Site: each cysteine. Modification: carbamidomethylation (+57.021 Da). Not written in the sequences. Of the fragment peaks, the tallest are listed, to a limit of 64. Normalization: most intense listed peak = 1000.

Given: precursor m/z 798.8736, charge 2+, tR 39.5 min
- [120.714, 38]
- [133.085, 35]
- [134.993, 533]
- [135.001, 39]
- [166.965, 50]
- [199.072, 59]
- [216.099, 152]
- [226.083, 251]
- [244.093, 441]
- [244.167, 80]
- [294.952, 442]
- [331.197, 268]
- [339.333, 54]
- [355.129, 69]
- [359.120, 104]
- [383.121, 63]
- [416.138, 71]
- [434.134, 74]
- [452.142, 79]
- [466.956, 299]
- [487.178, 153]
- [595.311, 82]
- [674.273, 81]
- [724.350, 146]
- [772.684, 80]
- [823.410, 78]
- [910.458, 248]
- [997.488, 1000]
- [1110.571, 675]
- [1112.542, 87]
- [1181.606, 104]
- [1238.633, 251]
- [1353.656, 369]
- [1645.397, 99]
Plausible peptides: {"NEN(deam)GALSSVETYSPK": 0.99}
Theoretical neutral mass: 1595.7315 Da
Error: +0.7 ppm
Share of listed intensity explained: 67%
Cleavages seen: 11 of 14
Precursor neutral mass: 1595.733 Da
Stretches of unproven order: N1-E2, T11-Y12, P14-K15
Fragment assignments: 997.488 (y9), 1110.571 (y10), 244.093 (b2), 1353.656 (y13), 331.197 (y3), 226.083 (b2-H2O), 1238.633 (y12), 910.458 (y8), 487.178 (b5), 216.099 (a2), 724.350 (y6), 359.120 (b3), 1181.606 (y11), 595.311 (y5), 244.167 (y2), 823.410 (y7), 416.138 (b4)

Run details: The sample originates from Homo sapiens. The protease here was trypsin. Fragmentation = HCD.